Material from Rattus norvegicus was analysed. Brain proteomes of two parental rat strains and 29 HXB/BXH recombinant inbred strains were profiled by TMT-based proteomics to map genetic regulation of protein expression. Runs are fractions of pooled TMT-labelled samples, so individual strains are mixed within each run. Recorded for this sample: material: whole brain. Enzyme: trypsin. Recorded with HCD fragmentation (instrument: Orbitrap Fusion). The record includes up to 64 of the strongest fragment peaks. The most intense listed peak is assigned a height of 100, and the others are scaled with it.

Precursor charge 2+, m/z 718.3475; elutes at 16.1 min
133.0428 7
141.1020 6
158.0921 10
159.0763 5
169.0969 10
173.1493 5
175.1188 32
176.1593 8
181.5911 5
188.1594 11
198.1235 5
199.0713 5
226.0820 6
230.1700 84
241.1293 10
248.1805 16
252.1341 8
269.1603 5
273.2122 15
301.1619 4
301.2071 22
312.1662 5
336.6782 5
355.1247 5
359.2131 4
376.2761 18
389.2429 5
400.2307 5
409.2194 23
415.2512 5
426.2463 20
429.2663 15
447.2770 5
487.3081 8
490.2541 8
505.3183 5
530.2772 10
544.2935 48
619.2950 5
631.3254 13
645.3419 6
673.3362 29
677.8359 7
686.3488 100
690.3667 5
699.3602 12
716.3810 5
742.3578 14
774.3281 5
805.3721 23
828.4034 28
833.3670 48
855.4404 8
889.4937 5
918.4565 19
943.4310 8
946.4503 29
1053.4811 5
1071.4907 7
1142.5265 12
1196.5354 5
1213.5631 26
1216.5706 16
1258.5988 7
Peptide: (tmt)-AQDEC(cam)LPAM(ox)R
Estimated confidence: 99%
Mods: a TMT 6/10/11-plex tag on the N-terminus, carbamidomethylation on C5 and oxidation on M9
Chemical formula: C55[13C]4H99N16[15N]O20S2
Explained intensity: 61%
Backbone bonds with an ion: 7 of 9
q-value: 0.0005
Source protein: Histidine-rich glycoprotein (Hrg, Q99PS8)
Organism: Rattus norvegicus
Neutral mass: 1434.680 Da
Peaks accounted for: {"133.0428": "immonium C(cam)", "158.0921": "y1-NH3", "175.1188": "y1", "230.1700": "cleaved tag", "273.2122": "a1", "301.2071": "b1", "426.2463": "y4-CH4SO", "429.2663": "b2", "544.2935": "b3", "645.3419": "a4", "673.3362": "b4", "686.3488": "precursor-CH4SO++", "699.3602": "y6-CH4SO", "805.3721": "a5", "828.4034": "y7-CH4SO", "833.3670": "b5", "918.4565": "a6", "943.4310": "y8-CH4SO", "946.4503": "b6", "1071.4907": "y9-CH4SO"}